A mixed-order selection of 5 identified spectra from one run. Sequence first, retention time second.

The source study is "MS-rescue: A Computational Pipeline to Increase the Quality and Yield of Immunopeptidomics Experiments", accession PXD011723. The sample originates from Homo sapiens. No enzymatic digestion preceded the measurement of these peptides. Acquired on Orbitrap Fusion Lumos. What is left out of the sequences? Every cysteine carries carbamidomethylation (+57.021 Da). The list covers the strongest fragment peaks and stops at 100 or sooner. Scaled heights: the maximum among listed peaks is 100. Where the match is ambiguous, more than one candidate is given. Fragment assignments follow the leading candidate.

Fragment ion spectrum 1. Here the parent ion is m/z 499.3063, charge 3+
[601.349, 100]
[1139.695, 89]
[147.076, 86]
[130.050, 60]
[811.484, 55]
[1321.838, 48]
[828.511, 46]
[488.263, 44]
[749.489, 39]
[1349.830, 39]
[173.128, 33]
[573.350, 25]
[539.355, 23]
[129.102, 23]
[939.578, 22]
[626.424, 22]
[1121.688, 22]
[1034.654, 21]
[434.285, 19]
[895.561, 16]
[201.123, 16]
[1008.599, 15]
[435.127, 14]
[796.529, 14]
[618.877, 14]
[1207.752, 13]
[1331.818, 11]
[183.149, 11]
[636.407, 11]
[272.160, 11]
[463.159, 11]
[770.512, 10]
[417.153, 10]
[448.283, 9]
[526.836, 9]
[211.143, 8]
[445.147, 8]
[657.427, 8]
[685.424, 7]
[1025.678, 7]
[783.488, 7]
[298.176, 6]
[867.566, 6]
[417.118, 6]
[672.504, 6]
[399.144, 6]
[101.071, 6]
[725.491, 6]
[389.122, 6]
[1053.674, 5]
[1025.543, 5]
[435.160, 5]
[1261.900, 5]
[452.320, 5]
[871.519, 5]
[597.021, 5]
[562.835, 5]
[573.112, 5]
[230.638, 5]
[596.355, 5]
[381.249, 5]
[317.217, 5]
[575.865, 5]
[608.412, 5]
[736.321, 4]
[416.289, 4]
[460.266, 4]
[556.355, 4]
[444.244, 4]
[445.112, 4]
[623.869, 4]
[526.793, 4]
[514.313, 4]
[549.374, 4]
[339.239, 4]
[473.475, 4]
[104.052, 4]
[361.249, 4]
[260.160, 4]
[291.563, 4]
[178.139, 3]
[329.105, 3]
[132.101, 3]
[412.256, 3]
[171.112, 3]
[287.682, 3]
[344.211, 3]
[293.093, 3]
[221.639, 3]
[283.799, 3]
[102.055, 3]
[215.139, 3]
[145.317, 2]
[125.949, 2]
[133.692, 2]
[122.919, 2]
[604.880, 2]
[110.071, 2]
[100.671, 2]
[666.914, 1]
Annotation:
147.076 y1
260.160 y2
444.244 y4
685.424 y6
895.561 y8
448.283 y8^2
488.263 b4
601.349 b5
811.484 b7
939.578 b8
526.836 b9^2
1139.695 b10
618.877 b11^2
1349.830 b12
130.050 y1-NH3
1034.654 b9-H2O
1121.688 b10-H2O
1331.818 b12-H2O
460.266 a4
573.350 a5
783.488 a7
1321.838 a12
173.128 IS-CO internal
183.149 IP-CO internal
201.123 IS internal
211.143 IP internal
298.176 ISP internal
339.239 PLK internal
452.320 IPLK internal
514.313 RIMI internal
539.355 PLKIS internal
636.407 PLKISP internal
101.071 Q immonium
104.052 M immonium
Leading candidate: SRIMIPLKISPLQ 90%; else SRMIIPLKISPLQ 5%
The order of two neighbouring residues is in doubt.
RT (min): 71.9

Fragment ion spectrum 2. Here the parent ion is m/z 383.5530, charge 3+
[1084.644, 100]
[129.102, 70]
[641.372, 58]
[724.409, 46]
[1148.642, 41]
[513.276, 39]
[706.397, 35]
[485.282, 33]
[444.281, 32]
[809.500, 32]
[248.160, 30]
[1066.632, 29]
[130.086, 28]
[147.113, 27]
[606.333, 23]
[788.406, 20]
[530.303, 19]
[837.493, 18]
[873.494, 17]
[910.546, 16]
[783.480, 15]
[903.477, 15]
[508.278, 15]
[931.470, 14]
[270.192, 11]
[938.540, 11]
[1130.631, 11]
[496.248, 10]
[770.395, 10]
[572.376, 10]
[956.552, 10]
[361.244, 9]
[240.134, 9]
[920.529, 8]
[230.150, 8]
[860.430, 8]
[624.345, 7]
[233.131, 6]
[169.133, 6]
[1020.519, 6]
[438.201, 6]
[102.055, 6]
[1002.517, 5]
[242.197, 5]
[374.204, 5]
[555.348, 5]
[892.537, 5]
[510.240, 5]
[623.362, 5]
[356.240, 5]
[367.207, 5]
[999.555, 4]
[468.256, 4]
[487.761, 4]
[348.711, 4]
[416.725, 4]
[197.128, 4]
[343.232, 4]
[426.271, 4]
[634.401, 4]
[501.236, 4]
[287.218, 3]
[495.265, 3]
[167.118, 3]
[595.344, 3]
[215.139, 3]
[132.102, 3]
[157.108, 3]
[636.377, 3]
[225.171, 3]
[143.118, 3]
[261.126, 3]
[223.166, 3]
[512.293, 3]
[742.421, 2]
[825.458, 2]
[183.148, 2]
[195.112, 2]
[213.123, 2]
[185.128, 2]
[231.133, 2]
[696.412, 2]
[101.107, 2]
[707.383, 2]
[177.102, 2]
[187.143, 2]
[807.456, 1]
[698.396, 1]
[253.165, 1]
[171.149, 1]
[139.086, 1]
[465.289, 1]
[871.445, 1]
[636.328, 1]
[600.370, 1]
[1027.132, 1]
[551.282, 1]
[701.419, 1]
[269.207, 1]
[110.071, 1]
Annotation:
147.113 y1
248.160 y2
361.244 y3
508.278 y4
636.377 y5
270.192 b2
513.276 b4
641.372 b5
788.406 b6
129.102 y1-H2O
130.086 y1-NH3
230.150 y2-H2O
231.133 y2-NH3
343.232 y3-H2O
444.281 y4-CH4SO
572.376 y5-CH4SO
701.419 y6-CH4SO
374.204 y6-H2O^2
253.165 b2-NH3
367.207 b3-NH3
495.265 b4-H2O
496.248 b4-NH3
623.362 b5-H2O
624.345 b5-NH3
724.409 b6-CH4SO
770.395 b6-H2O
837.493 b7-CH4SO
938.540 b8-CH4SO
242.197 a2
356.240 a3
485.282 a4
1148.642 prec
101.107 K immonium
102.055 E immonium
Leading candidate: RLNEKM(+15.99)ITK 99%
RT (min): 23.6

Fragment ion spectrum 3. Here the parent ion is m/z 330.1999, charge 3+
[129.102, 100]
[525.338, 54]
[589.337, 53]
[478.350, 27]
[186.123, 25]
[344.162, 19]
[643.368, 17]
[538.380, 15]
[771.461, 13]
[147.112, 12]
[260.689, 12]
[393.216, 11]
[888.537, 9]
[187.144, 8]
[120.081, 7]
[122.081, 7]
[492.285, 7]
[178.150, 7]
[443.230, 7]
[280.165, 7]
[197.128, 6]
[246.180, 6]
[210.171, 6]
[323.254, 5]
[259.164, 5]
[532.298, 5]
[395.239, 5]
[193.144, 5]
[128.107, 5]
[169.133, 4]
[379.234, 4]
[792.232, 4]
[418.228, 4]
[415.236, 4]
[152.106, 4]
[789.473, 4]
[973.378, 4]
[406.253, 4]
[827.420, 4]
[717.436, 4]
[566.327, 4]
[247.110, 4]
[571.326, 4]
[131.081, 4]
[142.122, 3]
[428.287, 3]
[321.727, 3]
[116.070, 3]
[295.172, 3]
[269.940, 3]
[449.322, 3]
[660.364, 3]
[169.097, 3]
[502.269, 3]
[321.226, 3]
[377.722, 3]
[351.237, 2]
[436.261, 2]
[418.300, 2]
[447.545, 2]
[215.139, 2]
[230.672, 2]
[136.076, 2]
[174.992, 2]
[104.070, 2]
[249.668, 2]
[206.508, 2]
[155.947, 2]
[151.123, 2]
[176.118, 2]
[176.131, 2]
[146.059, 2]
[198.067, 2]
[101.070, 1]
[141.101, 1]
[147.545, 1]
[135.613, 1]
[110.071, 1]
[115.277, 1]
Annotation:
147.112 y1
246.180 y2
393.216 y3
492.285 y4
589.337 y5
295.172 y5^2
717.436 y6
215.139 b2
129.102 y1-H2O
428.287 y4-CH4SO
525.338 y5-CH4SO
197.128 b2-H2O
187.144 a2
Leading candidate: LTGKPVM(+15.99)VK 99%
RT (min): 26.5

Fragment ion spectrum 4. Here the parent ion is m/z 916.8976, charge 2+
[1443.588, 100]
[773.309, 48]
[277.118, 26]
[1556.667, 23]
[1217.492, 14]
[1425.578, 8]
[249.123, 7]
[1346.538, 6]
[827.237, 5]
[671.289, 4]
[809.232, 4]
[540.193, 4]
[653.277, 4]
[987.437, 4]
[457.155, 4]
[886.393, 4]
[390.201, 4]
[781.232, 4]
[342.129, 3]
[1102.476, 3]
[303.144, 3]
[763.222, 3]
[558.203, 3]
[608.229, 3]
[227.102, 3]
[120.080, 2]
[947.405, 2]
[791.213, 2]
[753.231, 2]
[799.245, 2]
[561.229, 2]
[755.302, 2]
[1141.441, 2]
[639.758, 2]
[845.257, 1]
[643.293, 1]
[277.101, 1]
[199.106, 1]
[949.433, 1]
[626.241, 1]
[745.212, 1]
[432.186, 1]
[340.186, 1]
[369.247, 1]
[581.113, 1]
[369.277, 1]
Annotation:
303.144 y2
432.186 y3
561.229 y4
773.309 y6
886.393 y7
987.437 y8
1102.476 y9
1217.492 y10
1346.538 y11
1443.588 y12
1556.667 y13
277.118 b2
390.201 b3
947.405 b8
755.302 y6-H2O
1425.578 y12-H2O
249.123 a2
199.106 PE-CO internal
227.102 PE internal
340.186 ELP internal
342.129 PED internal
457.155 PEDD internal
558.203 PEDDT internal
608.229 PDEEH internal
671.289 PEDDTI internal
120.080 F immonium
Leading candidate: FELPEDDTIPDEEHF 99%
RT (min): 80.2

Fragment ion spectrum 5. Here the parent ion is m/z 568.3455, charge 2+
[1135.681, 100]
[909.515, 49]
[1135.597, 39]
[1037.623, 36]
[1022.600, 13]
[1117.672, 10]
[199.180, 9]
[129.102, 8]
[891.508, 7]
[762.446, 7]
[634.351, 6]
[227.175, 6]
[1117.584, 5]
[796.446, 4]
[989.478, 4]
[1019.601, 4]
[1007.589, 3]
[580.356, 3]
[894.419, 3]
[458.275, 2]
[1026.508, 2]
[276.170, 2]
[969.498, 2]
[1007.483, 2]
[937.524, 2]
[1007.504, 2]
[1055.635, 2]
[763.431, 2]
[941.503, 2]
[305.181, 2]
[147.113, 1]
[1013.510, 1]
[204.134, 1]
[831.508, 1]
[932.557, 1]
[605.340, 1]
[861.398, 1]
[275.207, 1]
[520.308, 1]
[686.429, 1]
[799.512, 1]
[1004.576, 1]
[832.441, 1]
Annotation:
147.113 y1
204.134 y2
305.181 y3
520.308 y5
634.351 y6
762.446 y7
909.515 y8
1022.600 y9
227.175 b2
831.508 b7
932.557 b8
129.102 y1-H2O
891.508 y8-H2O
199.180 a2
1135.681 prec
458.275 KNSK internal
Leading candidate: IIFKNSKTGK 99%
RT (min): 25.7